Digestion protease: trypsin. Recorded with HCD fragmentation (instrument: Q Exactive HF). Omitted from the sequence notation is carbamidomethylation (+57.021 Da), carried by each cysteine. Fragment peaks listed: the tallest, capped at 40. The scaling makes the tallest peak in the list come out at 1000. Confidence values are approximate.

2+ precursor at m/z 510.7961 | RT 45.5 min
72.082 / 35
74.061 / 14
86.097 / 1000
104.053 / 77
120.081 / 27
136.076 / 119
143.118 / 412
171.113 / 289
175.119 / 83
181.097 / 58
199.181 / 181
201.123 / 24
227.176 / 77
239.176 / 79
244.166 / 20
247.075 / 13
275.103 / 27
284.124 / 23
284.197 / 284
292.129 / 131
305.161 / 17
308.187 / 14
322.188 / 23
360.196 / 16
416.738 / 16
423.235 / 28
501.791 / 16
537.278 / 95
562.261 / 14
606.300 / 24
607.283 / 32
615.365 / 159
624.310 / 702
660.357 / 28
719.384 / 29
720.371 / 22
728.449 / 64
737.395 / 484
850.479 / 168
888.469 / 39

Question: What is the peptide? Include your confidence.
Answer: GLLLSNTFR [high, 99%]

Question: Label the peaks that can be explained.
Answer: {"74.061": "immonium T", "86.097": "immonium L/I", "120.081": "immonium F", "143.118": "a2", "171.113": "b2", "175.119": "y1", "199.181": "int(LL-CO)", "201.123": "int(LS)", "227.176": "int(LL)", "284.197": "b3", "305.161": "y2-NH3", "322.188": "y2", "360.196": "y6-H2O 2+", "416.738": "y7-H2O 2+", "423.235": "y3", "501.791": "precursor-H2O 2+", "537.278": "y4", "606.300": "y5-H2O", "607.283": "y5-NH3", "624.310": "y5", "719.384": "y6-H2O", "720.371": "y6-NH3", "737.395": "y6", "850.479": "y7"}